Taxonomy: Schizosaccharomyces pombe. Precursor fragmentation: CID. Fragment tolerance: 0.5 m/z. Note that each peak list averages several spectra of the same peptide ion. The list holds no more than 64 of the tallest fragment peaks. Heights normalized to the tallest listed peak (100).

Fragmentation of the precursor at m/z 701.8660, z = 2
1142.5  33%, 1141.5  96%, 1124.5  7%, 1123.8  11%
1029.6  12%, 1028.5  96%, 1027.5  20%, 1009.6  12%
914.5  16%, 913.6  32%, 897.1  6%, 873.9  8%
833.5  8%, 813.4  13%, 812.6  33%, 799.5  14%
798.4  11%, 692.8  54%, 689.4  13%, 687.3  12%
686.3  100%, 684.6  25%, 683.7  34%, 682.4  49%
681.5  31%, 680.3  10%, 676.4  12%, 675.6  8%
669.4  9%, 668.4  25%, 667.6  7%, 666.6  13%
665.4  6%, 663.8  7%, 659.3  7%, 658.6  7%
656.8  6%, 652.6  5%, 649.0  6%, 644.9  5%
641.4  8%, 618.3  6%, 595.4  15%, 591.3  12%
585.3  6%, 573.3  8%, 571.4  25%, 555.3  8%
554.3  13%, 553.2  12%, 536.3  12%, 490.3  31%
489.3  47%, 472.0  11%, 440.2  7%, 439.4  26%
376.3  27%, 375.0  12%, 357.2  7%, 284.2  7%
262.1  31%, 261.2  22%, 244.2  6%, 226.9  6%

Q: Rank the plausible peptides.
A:
1) TC[+57.0215]IDTIPILDNK [99%]

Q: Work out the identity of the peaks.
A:
m/z 261.2: y_2
m/z 262.1: b_2
m/z 357.2: b_3-H2O
m/z 375.0: b_3
m/z 376.3: y_3
m/z 489.3: y_4
m/z 571.4: y_10^2
m/z 573.3: b_5-H2O
m/z 585.3: y_5-NH3
m/z 591.3: b_5
m/z 676.4: a_6
m/z 686.3: b_6-H2O
m/z 687.3: b_6-H2O M+1
m/z 692.8: p-H2O^2
m/z 812.6: y_7
m/z 813.4: y_7 M+1
m/z 913.6: y_8
m/z 1009.6: b_9-H2O
m/z 1027.5: b_9
m/z 1028.5: y_9
m/z 1029.6: y_9 M+1
m/z 1124.5: b_10-H2O
m/z 1141.5: y_10
m/z 1142.5: y_10 M+1

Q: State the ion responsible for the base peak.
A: It is b_6-H2O at m/z 686.3: the first 6 residues (TCIDTI), charge 1+ after loss of water.

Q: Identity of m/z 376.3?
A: m/z 376.3 is due to y_3, that is, the last 3 residues (DNK), charge 1+.

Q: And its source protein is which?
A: Nucleoporin nup186 (nup186, P78847), residues 171 to 182.

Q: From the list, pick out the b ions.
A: b2, b3, b5 and b9.